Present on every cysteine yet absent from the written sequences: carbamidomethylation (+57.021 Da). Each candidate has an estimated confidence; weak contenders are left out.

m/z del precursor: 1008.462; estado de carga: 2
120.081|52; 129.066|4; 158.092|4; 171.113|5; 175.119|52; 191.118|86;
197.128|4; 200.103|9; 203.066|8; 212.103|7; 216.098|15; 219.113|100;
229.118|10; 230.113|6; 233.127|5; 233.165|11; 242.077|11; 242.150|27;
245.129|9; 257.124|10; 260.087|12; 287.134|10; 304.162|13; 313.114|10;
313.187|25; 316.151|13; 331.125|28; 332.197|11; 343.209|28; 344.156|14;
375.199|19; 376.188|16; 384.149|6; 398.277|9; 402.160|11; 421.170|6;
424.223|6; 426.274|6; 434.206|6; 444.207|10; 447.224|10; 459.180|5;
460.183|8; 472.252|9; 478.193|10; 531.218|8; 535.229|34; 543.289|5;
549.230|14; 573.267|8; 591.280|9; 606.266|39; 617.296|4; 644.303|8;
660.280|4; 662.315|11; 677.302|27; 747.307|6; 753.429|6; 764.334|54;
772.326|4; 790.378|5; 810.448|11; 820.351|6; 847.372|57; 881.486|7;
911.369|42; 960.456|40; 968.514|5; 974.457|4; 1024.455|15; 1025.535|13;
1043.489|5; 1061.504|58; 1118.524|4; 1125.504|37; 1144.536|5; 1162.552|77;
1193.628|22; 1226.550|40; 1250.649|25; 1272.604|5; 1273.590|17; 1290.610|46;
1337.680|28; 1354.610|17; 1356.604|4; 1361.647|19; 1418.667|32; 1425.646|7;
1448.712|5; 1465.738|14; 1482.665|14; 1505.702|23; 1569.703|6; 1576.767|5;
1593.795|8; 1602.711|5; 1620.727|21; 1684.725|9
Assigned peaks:
imm(F): 120.081
internal GA: 129.066
y(1)-NH3: 158.092
y(1): 175.119
a(2): 191.118
internal AQ: 200.103
internal DS: 203.066
internal QT-H2O: 212.103
internal SGA: 216.098
b(2): 219.113
internal ID: 229.118
internal QT: 230.113
internal DSG-H2O: 242.077
internal GAQ: 257.124
internal DSG: 260.087
y(2)-NH3: 287.134
y(2): 304.162
internal IDS: 316.151
internal DSGA: 331.125
b(3): 332.197
internal SGAQ: 344.156
y(3): 375.199
internal FID: 376.188
b(4): 447.224
y(4): 535.229
b(6)-H2O: 573.267
b(6): 591.280
y(5): 606.266
b(7)-H2O: 644.303
y(6)-NH3: 660.280
b(7): 662.315
y(6): 677.302
y(7)-NH3: 747.307
y(7): 764.334
b(8): 790.378
y(8)-CH4SO: 847.372
y(8): 911.369
y(9)-CH4SO: 960.456
b(10)-H2O: 974.457
y(9): 1024.455
y(10)-CH4SO: 1061.504
y(10): 1125.504
y(11)-CH4SO: 1162.552
y(11): 1226.550
y(12)-CH4SO: 1290.610
y(12): 1354.610
y(13)-CH4SO: 1361.647
y(14)-CH4SO: 1418.667
y(13): 1425.646
y(14): 1482.665
y(15)-CH4SO: 1505.702
y(15): 1569.703
y(16)-CH4SO: 1620.727
y(16): 1684.725
Peptide candidates:
#1 AFIDSGAQTTIM(+15.99)SAACAER | 99%
PTMs: oxidation on M12
Molecular formula: C82H134N24O31S2
Explained intensity: 74%
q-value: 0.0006
Order not shown by the fragments: A1-F2

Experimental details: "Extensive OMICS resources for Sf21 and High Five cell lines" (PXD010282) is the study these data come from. The study covers Spodoptera frugiperda and Trichoplusia ni. Sample details: strain: Sf21; material: cells; extract: tryptic peptides, high pH reversed-phase prefractionated; method: MaxQuant Andromeda peak list, HCD FTMS. Digestion protease: trypsin. Where isotope peaks gave a fragment's charge, it was converted to its singly charged m/z.